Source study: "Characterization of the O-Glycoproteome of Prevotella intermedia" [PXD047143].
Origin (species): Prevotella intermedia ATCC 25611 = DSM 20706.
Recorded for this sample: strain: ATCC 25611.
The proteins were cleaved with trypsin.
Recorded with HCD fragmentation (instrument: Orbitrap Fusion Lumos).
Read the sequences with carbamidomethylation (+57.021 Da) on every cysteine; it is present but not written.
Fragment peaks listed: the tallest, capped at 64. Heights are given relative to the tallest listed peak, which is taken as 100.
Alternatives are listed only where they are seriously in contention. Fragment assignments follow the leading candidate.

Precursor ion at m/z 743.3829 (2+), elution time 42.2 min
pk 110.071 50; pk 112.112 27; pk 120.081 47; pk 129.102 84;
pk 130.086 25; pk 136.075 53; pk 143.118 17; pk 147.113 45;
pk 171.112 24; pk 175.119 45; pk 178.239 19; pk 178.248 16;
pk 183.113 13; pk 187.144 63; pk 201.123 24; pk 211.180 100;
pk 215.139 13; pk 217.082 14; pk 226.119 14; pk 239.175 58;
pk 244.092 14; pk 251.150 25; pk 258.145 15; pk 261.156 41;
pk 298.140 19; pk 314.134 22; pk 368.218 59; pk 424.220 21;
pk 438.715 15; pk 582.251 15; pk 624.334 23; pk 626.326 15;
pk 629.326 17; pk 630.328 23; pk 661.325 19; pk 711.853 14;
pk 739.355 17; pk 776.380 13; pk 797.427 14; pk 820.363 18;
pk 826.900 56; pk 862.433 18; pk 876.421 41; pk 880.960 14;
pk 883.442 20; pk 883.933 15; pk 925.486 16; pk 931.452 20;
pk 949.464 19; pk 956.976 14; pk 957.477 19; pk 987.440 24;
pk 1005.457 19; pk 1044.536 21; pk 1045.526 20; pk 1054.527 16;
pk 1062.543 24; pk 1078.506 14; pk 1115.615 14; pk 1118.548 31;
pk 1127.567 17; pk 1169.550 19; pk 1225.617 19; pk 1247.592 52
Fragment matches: y(1)+ 147.11; y(2)+ 261.16; y(3)+ 424.22; y(5)+ 624.33; y(6)+ 739.36; y(7)+ 876.42; y(7)++ 438.72; y(8)+ 1005.46; y(9)+ 1118.55; y(10)+ 1247.59; b(2)+ 239.18; b(3)+ 368.22; b(7)+ 862.43; b(8)+ 949.46; b(9)+ 1062.54; b(10)+ 1225.62; y(1)-H2O+ 129.10; y(1)-NH3+ 130.09; b(8)-H2O+ 931.45; b(9)-H2O+ 1044.54; b(11)-H2O++ 661.33; a(2)+ 211.18; internal SL-H2O 183.11; internal SL 201.12; immonium H 110.07; immonium Y 136.08
Likeliest peptide: (+26.02)-VLELEHDSLYNK [0.65]; something else [0.35]
Measured neutral mass: 1484.751 Da